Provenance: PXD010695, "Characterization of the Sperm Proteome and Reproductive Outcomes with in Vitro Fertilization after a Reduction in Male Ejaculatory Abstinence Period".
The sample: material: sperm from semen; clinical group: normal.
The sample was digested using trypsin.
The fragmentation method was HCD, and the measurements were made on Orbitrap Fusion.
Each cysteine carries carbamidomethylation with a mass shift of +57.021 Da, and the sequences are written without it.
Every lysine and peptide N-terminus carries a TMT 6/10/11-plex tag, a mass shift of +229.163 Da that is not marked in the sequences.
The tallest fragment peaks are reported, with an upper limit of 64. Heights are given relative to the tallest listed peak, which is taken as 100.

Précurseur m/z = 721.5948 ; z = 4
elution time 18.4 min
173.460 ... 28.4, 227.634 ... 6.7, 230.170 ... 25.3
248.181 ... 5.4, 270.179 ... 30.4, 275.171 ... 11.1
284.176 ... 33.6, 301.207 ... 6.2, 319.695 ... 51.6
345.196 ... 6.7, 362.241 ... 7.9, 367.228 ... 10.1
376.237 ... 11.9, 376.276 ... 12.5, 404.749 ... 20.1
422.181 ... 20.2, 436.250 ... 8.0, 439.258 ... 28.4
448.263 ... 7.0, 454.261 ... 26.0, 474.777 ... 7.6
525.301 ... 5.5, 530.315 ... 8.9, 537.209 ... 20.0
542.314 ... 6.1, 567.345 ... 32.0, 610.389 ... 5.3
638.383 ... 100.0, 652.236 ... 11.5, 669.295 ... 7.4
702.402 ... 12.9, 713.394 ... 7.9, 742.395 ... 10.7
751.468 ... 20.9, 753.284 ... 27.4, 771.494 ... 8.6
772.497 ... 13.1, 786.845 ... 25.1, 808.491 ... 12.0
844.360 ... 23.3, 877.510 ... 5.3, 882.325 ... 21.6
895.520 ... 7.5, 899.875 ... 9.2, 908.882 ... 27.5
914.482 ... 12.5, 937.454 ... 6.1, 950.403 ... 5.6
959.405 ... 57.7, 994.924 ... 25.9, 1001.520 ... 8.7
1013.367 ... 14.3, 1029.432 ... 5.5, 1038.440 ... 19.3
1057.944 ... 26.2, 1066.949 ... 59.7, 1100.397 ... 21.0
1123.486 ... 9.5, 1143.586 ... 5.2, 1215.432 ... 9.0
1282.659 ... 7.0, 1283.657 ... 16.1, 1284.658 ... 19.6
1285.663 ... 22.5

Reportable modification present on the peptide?
No, nothing to report.

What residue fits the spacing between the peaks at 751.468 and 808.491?
The spacing comes out at 57.023. That corresponds to glycine (G), residue mass 57.021.

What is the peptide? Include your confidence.
HSLALGSATEDKDSMETDDCSR (prob. 99%)

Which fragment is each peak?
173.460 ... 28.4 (unassigned), 227.634 ... 6.7 (b2++), 230.170 ... 25.3 (whole tag)
248.181 ... 5.4 (unassigned), 270.179 ... 30.4 (unassigned), 275.171 ... 11.1 (b3-H2O++)
284.176 ... 33.6 (b3++), 301.207 ... 6.2 (unassigned), 319.695 ... 51.6 (b4++)
345.196 ... 6.7 (unassigned), 362.241 ... 7.9 (unassigned), 367.228 ... 10.1 (b1)
376.237 ... 11.9 (b5++), 376.276 ... 12.5 (unassigned), 404.749 ... 20.1 (b6++)
422.181 ... 20.2 (y3), 436.250 ... 8.0 (b2-H2O), 439.258 ... 28.4 (b7-H2O++)
448.263 ... 7.0 (b7++), 454.261 ... 26.0 (b2), 474.777 ... 7.6 (b8-H2O++)
525.301 ... 5.5 (b9-H2O++), 530.315 ... 8.9 (unassigned), 537.209 ... 20.0 (y4)
542.314 ... 6.1 (unassigned), 567.345 ... 32.0 (b3), 610.389 ... 5.3 (a4)
638.383 ... 100.0 (b4), 652.236 ... 11.5 (y5), 669.295 ... 7.4 (unassigned)
702.402 ... 12.9 (unassigned), 713.394 ... 7.9 (unassigned), 742.395 ... 10.7 (unassigned)
751.468 ... 20.9 (b5), 753.284 ... 27.4 (y6), 771.494 ... 8.6 (unassigned)
772.497 ... 13.1 (unassigned), 786.845 ... 25.1 (y11++), 808.491 ... 12.0 (b6)
844.360 ... 23.3 (y12++), 877.510 ... 5.3 (b7-H2O), 882.325 ... 21.6 (y7)
895.520 ... 7.5 (b7), 899.875 ... 9.2 (y13-H2O++), 908.882 ... 27.5 (y13++)
914.482 ... 12.5 (unassigned), 937.454 ... 6.1 (unassigned), 950.403 ... 5.6 (y14-H2O++)
959.405 ... 57.7 (y14++), 994.924 ... 25.9 (y15++), 1001.520 ... 8.7 (b15++)
1013.367 ... 14.3 (y8), 1029.432 ... 5.5 (y16-H2O++), 1038.440 ... 19.3 (y16++)
1057.944 ... 26.2 (y17-H2O++), 1066.949 ... 59.7 (y17++), 1100.397 ... 21.0 (y9)
1123.486 ... 9.5 (y18++), 1143.586 ... 5.2 (unassigned), 1215.432 ... 9.0 (y10)
1282.659 ... 7.0 (unassigned), 1283.657 ... 16.1 (unassigned), 1284.658 ... 19.6 (unassigned)
1285.663 ... 22.5 (unassigned)
Further peaks fit a co-eluting peptide: AAASPDYYK (2+, m/z 722.40): y1 376.276, b4 530.315, y3 702.402, b6 742.395, y5 914.482, y8 1143.586